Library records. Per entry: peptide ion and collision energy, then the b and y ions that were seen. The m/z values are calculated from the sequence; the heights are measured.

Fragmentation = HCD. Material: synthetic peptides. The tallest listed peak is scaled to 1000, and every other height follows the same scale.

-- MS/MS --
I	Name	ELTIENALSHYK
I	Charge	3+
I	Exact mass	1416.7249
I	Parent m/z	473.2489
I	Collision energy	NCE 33
- 147.1128 (203) [y1]
- 243.1339 (335) [b2]
- 267.6372 (68) [y4++]
- 310.1761 (294) [y2]
- 324.1792 (46) [y5++]
- 344.1816 (118) [b3]
- 359.6978 (114) [y6++]
- 416.7192 (107) [y7++]
- 447.2350 (226) [y3]
- 481.2405 (370) [y8++]
- 534.2671 (1000) [y4]
- 537.7825 (245) [y9++]
- 588.3064 (187) [y10++]
- 647.3511 (622) [y5]
- 718.3882 (463) [y6]
- 832.4312 (505) [y7]
- 961.4738 (735) [y8]
- 1074.5579 (37) [y9]

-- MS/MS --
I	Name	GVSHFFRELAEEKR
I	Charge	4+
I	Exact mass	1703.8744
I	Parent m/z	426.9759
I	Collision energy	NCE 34
- 152.1106 (17) [y2++]
- 157.0972 (167) [b2]
- 175.1190 (440) [y1]
- 216.6319 (85) [y3++]
- 244.1292 (14) [b3]
- 281.1532 (10) [y4++]
- 303.2139 (489) [y2]
- 316.6718 (33) [y5++]
- 344.1928 (3) [y8+++]
- 373.2138 (15) [y6++]
- 381.1881 (15) [b4]
- 382.2014 (3) [b10+++]
- 393.2156 (32) [y9+++]
- 416.2166 (36) [b7++]
- 432.2565 (165) [y3]
- 437.7351 (11) [y7++]
- 442.2385 (95) [y10+++]
- 480.7379 (110) [b8++]
- 487.9247 (555) [y11+++]
- 510.9282 (97) [b13+++]
- 515.7856 (56) [y8++]
- 516.9354 (429) [y12+++]
- 537.2800 (54) [b9++]
- 549.9583 (6) [y13+++]
- 561.2991 (116) [y4]
- 572.7985 (40) [b10++]
- 589.3198 (295) [y9++]
- 632.3362 (114) [y5]
- 637.3198 (17) [b11++]
- 662.8541 (1000) [y10++]
- 731.3835 (23) [y11++]
- 745.4203 (27) [y6]
- 774.8995 (5) [y12++]
- 874.4629 (27) [y7]
- 1144.5898 (4) [b10]

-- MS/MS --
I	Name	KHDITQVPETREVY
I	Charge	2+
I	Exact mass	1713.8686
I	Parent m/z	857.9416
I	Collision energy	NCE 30
- 182.0812 (12) [y1]
- 266.1612 (268) [b2]
- 281.1496 (6) [y2]
- 381.1881 (165) [b3]
- 410.1922 (6) [y3]
- 494.2722 (194) [b4]
- 566.2933 (29) [y4]
- 653.3491 (29) [b11++]
- 667.3409 (247) [y5]
- 717.8704 (74) [b12++]
- 723.3784 (112) [b6]
- 767.4046 (202) [b13++]
- 793.8941 (652) [y13++]
- 796.3835 (26) [y6]
- 822.4468 (342) [b7]
- 893.4363 (1000) [y7]
- 992.5048 (238) [y8]
- 1048.5422 (45) [b9]
- 1120.5634 (169) [y9]
- 1221.6110 (344) [y10]
- 1334.6951 (159) [y11]
- 1449.7220 (150) [y12]

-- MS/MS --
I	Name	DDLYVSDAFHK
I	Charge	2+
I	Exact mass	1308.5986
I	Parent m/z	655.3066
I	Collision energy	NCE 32
- 147.1128 (52) [y1]
- 231.0612 (411) [b2]
- 284.1717 (400) [y2]
- 344.1452 (949) [b3]
- 352.6718 (3) [y6++]
- 402.2060 (24) [y7++]
- 431.2401 (112) [y3]
- 483.7376 (73) [y8++]
- 502.2773 (197) [y4]
- 507.2086 (189) [b4]
- 540.2797 (51) [y9++]
- 582.2538 (3) [b10++]
- 597.7931 (7) [y10++]
- 606.2770 (28) [b5]
- 617.3042 (123) [y5]
- 693.3090 (4) [b6]
- 704.3362 (942) [y6]
- 803.4046 (1000) [y7]
- 879.3730 (6) [b8]
- 966.4680 (644) [y8]
- 1079.5520 (53) [y9]
- 1163.5004 (6) [b10]

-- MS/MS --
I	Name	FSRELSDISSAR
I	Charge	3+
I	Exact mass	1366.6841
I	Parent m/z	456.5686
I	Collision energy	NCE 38
- 175.1190 (234) [y1]
- 210.6137 (8) [y4++]
- 235.1077 (21) [b2]
- 246.1561 (71) [y2]
- 260.6294 (10) [b4++]
- 317.1714 (8) [b5++]
- 333.1881 (243) [y3]
- 360.6874 (6) [b6++]
- 391.2088 (80) [b3]
- 418.2009 (11) [b7++]
- 420.2201 (1000) [y4]
- 520.2514 (105) [b4]
- 533.3042 (213) [y5]
- 567.2991 (16) [y10++]
- 610.8151 (64) [y11++]
- 633.3355 (62) [b5]
- 648.3311 (99) [y6]
- 720.3675 (46) [b6]
- 735.3632 (41) [y7]
- 835.3945 (634) [b7]
- 848.4472 (7) [y8]
- 948.4785 (11) [b8]
- 977.4898 (9) [y9]

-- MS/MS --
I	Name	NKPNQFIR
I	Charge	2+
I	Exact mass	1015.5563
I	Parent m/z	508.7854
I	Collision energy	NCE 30
- 175.1190 (42) [y1]
- 243.1452 (61) [b2]
- 288.2030 (6) [y2]
- 340.1979 (5) [b3]
- 387.7165 (100) [y6++]
- 435.2714 (10) [y3]
- 451.7640 (61) [y7++]
- 563.3300 (17) [y4]
- 677.3729 (46) [y5]
- 774.4257 (1000) [y6]
- 842.4519 (6) [b7]

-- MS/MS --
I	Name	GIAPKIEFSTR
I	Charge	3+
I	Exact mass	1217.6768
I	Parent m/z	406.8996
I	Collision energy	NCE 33
- 171.1128 (350) [b2]
- 175.1190 (101) [y1]
- 242.1499 (35) [b3]
- 276.1666 (49) [y2]
- 363.1987 (150) [y3]
- 440.7480 (255) [y7++]
- 489.2744 (490) [y8++]
- 510.2671 (344) [y4]
- 524.7929 (159) [y9++]
- 639.3097 (678) [y5]
- 709.4243 (7) [b7]
- 752.3937 (1000) [y6]
- 880.4887 (399) [y7]
- 977.5414 (31) [y8]

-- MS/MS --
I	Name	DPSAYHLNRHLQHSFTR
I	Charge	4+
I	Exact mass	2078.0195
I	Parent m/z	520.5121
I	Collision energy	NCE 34
- 175.1190 (257) [y1]
- 213.0870 (162) [b2]
- 276.1666 (52) [y2]
- 300.1190 (55) [b3]
- 324.1666 (98) [y5++]
- 423.2350 (134) [y3]
- 470.2567 (79) [y11+++]
- 510.2671 (388) [y4]
- 513.2674 (41) [y8++]
- 515.9431 (382) [y12+++]
- 570.2975 (419) [y13+++]
- 593.9765 (292) [y14+++]
- 622.9872 (1000) [y15+++]
- 647.3260 (245) [y5]
- 648.3394 (303) [y10++]
- 655.3381 (45) [y16+++]
- 704.8815 (397) [y11++]
- 773.4109 (358) [y12++]
- 775.3846 (164) [y6]
- 854.9426 (73) [y13++]

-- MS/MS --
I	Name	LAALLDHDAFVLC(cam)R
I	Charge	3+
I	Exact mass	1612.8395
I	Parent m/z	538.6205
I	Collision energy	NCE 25
- 175.1190 (34) [y1]
- 185.1284 (301) [b2]
- 256.1656 (97) [b3]
- 425.2269 (65) [b8++]
- 448.2337 (132) [y3]
- 509.2504 (67) [y8++]
- 534.2797 (104) [b10++]
- 547.3021 (134) [y4]
- 566.7639 (59) [y9++]
- 623.3058 (198) [y10++]
- 679.8479 (212) [y11++]
- 694.3705 (124) [y5]
- 715.3665 (1000) [y12++]
- 750.8850 (496) [y13++]

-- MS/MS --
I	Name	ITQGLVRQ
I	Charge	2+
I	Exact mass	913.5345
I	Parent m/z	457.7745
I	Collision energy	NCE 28
- 147.0764 (67) [y1]
- 215.1390 (344) [b2]
- 258.1686 (11) [y4++]
- 303.1775 (280) [y2]
- 343.1976 (7) [b3]
- 350.7086 (129) [y6++]
- 384.7400 (4) [b7++]
- 400.2191 (49) [b4]
- 401.2325 (173) [y7++]
- 402.2459 (228) [y3]
- 513.3031 (9) [b5]
- 515.3300 (110) [y4]
- 572.3515 (1000) [y5]
- 700.4100 (822) [y6]
- 768.4727 (26) [b7]
- 801.4577 (367) [y7]